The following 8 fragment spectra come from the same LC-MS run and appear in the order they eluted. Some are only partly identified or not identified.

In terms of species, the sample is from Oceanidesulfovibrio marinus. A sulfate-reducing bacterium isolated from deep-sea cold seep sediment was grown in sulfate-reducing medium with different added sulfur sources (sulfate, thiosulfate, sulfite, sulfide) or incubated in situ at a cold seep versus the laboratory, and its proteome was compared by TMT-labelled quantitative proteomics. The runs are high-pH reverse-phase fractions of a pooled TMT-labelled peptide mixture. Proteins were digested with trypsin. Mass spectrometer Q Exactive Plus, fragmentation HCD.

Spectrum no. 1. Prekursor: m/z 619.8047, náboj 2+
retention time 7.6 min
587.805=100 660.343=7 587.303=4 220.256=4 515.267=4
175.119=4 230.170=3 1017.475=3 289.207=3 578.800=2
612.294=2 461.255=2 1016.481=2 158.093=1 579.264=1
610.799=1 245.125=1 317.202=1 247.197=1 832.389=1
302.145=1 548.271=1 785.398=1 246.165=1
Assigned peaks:
mz,ion
175.119,y1
660.343,y7
317.202,b1
579.264,b3
158.093,y1-NH3
245.125,y2-NH3
302.145,y3-NH3
515.267,b3-CH4SO
785.398,b6-CH4SO
289.207,a1
587.805,precursor-CH4SO 2+
610.799,precursor-H2O 2+
230.170,cleaved tag
Call: (tmt)-SM(ox)DAAQAGSR
Conf.: 70%

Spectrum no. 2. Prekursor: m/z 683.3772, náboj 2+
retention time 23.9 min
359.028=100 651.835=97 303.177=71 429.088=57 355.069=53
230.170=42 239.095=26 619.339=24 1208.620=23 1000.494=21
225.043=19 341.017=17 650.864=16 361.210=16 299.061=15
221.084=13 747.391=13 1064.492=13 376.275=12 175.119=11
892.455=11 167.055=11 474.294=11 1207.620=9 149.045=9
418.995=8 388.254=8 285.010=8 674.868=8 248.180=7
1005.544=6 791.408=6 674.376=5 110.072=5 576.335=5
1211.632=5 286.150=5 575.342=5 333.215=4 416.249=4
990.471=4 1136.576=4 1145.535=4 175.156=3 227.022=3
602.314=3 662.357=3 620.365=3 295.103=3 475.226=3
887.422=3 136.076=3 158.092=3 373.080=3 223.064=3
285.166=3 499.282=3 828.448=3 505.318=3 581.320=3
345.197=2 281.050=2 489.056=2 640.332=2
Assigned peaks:
mz,ion
376.275,y1
505.318,y2
791.408,y5
892.455,y6
1005.544,y7
361.210,b1
474.294,b2
575.342,b3
747.391,b5
990.471,b7
333.215,a1
674.376,precursor-H2O 2+
674.868,precursor-NH3 2+
230.170,cleaved tag
Call: (tmt)-MLTGDNEK(tmt)
Conf.: 75%

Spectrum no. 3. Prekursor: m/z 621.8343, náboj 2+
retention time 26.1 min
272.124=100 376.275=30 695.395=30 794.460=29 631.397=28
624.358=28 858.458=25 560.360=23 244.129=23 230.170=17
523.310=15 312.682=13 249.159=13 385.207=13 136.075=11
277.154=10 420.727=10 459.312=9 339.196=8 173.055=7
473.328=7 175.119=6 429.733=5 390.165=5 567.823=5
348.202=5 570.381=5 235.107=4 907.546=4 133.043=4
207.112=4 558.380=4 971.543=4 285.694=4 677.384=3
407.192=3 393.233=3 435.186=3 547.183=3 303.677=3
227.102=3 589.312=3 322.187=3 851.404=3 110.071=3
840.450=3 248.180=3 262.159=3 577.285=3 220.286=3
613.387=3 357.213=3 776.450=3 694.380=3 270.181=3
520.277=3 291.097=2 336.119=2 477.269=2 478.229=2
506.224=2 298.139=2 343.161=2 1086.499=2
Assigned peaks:
mz,ion
376.275,y1
523.310,y2
624.358,y3
695.395,y4
348.202,y4 2+
858.458,y5
429.733,y5 2+
971.543,y6
173.055,b2
272.124,b3
385.207,b4
459.312,y2-CH4SO
560.360,y3-CH4SO
631.397,y4-CH4SO
677.384,y4-H2O
339.196,y4-H2O 2+
794.460,y5-CH4SO
840.450,y5-H2O
420.727,y5-H2O 2+
907.546,y6-CH4SO
477.269,y6-H2O 2+
244.129,a3
357.213,a4
207.112,int YA-CO
235.107,int YA
249.159,int IY-CO
270.181,int GVI
277.154,int IY
136.075,immonium Y
230.170,cleaved tag
Call: DGVIYATM(ox)K(tmt)
Conf.: 99%
Mods: oxidation on M8 and a TMT 6/10/11-plex tag on K9 | Theoretical neutral mass: 1241.6529 Da | Precursor error: +1.0 ppm | Matched intensity: 79%

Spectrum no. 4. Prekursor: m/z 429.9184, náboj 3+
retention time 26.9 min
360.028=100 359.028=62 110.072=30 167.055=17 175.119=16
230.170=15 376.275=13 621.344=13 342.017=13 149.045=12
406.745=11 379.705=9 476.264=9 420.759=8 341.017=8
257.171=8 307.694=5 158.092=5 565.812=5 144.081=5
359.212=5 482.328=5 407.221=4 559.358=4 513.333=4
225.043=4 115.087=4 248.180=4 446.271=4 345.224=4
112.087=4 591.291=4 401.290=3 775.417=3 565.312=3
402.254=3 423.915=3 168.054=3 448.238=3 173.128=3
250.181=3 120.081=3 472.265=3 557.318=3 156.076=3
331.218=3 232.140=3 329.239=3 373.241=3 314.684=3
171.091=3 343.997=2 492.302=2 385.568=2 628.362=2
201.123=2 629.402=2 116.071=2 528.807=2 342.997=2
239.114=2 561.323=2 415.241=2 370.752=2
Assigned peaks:
mz,ion
175.119,y1
232.140,y2
345.224,y3
476.264,y4
591.291,y5
250.181,b2 2+
406.745,b5 2+
472.265,b6 2+
528.807,b7 2+
557.318,b8 2+
158.092,y1-NH3
482.328,b2-NH3
423.915,precursor-H2O 3+
112.087,immonium R-NH3
230.170,cleaved tag
Call: (tmt)-IRPTDMLGR
Conf.: 85%
Mods: a TMT 6/10/11-plex tag on the N-terminus | Theoretical neutral mass: 1286.7332 Da | Precursor error: +0.1 ppm | Matched intensity: 18%

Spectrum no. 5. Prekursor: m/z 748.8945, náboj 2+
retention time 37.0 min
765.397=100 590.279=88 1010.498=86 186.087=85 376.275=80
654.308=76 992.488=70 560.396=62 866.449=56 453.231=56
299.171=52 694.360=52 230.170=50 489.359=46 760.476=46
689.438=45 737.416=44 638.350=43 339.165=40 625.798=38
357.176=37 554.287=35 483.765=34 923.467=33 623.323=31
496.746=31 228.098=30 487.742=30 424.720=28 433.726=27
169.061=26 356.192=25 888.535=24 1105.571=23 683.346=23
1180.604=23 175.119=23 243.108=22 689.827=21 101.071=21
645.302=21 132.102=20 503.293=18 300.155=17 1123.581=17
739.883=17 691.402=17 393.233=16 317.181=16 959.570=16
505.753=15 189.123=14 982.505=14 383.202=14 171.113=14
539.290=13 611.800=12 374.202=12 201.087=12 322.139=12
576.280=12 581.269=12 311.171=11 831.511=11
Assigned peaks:
mz,ion
132.102,y1
189.123,y2
317.181,y3
374.202,y4
393.233,b1
623.323,b3
694.360,b4
765.397,b5
866.449,b6
923.467,b7
1010.498,b8
1123.581,b9
1180.604,b10
171.113,y2-H2O
299.171,y3-H2O
300.155,y3-NH3
356.192,y4-H2O
357.176,y4-NH3
992.488,b8-H2O
1105.571,b9-H2O
982.505,a8
739.883,precursor-H2O 2+
243.108,int GQG
101.071,immonium Q
230.170,cleaved tag
Call: (tmt)-YTEAATGSLGQGL
Conf.: 99%
Mods: a TMT 6/10/11-plex tag on the N-terminus | Theoretical neutral mass: 1495.7721 Da | Precursor error: +1.5 ppm | Matched intensity: 40%

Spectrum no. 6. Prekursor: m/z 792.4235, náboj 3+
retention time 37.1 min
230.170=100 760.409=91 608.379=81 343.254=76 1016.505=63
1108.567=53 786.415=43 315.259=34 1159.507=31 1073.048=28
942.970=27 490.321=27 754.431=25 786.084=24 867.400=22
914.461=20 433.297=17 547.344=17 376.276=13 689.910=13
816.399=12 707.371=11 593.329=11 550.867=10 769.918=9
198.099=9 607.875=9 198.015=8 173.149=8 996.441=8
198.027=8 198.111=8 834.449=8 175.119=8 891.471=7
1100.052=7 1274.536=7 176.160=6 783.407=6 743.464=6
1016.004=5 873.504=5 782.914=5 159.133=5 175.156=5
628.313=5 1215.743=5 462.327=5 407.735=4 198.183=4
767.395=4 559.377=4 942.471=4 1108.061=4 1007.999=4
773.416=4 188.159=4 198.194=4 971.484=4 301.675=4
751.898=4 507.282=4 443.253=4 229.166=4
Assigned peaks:
mz,ion
376.276,y1
433.297,y2
593.329,y3
707.371,y4
867.400,y5
996.441,y6
1159.507,y7
1274.536,y8
816.399,y9 2+
914.461,y11 2+
942.970,y12 2+
1016.505,y13 2+
343.254,b1
490.321,b2
547.344,b3
743.464,b5
550.867,b6 2+
1215.743,b7
608.379,b7 2+
689.910,b8 2+
754.431,b9 2+
834.449,b10 2+
891.471,b11 2+
971.484,b12 2+
1007.999,y13-NH3 2+
315.259,a1
462.327,a2
786.084,precursor-H2O 3+
786.415,precursor-NH3 3+
230.170,cleaved tag
Call: (tmt)-IFGPVK(tmt)DYEC(cam)NC(cam)GK(tmt) selected as M+1
Conf.: 99%
Mods: a TMT 6/10/11-plex tag on the N-terminus, a TMT 6/10/11-plex tag on K6, carbamidomethylation on C10, carbamidomethylation on C12 and a TMT 6/10/11-plex tag on K14 | Theoretical neutral mass: 2373.2430 Da | Matched intensity: 68%

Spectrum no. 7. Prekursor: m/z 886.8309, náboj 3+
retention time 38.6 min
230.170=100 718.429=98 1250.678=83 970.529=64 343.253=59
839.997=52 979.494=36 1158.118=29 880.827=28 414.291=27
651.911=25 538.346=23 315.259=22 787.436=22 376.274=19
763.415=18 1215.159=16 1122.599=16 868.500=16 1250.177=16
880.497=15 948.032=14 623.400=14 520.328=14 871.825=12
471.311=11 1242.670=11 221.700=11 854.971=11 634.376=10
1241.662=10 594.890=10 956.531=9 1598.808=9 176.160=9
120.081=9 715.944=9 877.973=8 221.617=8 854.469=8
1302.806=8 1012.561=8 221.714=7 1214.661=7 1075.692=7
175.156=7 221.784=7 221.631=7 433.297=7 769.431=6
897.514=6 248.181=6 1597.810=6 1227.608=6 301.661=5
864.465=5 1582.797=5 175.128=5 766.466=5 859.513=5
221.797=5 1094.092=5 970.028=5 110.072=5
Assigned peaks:
mz,ion
376.274,y1
520.328,y3
718.429,y5
1075.692,y6
538.346,y6 2+
594.890,y7 2+
623.400,y8 2+
1302.806,y9
651.911,y9 2+
715.944,y10 2+
766.466,y11 2+
839.997,y12 2+
897.514,y13 2+
948.032,y14 2+
1012.561,y15 2+
1094.092,y16 2+
1122.599,y17 2+
1158.118,y18 2+
343.253,b1
414.291,b2
471.311,b3
634.376,b4
763.415,b5
864.465,b6
979.494,b7
1227.608,b9
1582.797,b13
970.529,b14 2+
315.259,a1
880.497,precursor-H2O 3+
880.827,precursor-NH3 3+
120.081,immonium F
230.170,cleaved tag
Call: (tmt)-IAGYETDFTQGGLK(tmt)PTGSK(tmt) selected as M+1
Conf.: 99%
Mods: a TMT 6/10/11-plex tag on the N-terminus, a TMT 6/10/11-plex tag on K14 and a TMT 6/10/11-plex tag on K19 | Theoretical neutral mass: 2656.4681 Da | Matched intensity: 69%

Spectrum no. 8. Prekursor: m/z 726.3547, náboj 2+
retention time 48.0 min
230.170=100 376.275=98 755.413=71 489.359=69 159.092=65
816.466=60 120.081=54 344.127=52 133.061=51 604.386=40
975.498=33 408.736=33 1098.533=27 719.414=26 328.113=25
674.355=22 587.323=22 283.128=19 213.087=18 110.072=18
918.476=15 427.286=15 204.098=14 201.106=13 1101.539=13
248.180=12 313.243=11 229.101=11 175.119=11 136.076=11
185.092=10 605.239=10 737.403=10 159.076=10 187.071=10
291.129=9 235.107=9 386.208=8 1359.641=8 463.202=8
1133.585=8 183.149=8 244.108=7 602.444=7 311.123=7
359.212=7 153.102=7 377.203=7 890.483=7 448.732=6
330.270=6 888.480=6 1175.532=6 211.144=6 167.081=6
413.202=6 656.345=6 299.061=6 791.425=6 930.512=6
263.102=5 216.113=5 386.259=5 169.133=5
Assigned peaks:
mz,ion
133.061,y1
204.098,y2
291.129,y3
359.212,b1
587.323,b3
674.355,b4
918.476,b6
975.498,b7
187.071,y2-NH3
656.345,b4-H2O
890.483,a6
413.202,int LDSP
120.081,immonium F
159.092,immonium W
230.170,cleaved tag
Call: (tmt)-ELDSPFGWSAN
Conf.: 99%
Mods: a TMT 6/10/11-plex tag on the N-terminus | Theoretical neutral mass: 1450.6931 Da | Precursor error: +1.2 ppm | Matched intensity: 33%